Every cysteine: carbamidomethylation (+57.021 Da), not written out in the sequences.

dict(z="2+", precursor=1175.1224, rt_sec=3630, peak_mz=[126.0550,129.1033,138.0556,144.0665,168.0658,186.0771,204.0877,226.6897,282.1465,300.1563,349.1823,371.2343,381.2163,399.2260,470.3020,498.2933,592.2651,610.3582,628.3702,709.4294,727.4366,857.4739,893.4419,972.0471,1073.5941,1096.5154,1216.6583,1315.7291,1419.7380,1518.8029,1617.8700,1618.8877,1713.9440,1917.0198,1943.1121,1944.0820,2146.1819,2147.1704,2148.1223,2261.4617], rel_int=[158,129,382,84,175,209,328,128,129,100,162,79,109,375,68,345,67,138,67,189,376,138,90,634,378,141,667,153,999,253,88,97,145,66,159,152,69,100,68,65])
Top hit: unknown

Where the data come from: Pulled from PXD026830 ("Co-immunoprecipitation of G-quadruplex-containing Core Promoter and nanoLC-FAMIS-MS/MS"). The analysed material came from Homo sapiens. Digestion was done with trypsin. Instrument: Orbitrap Exploris 480 (fragmentation by HCD).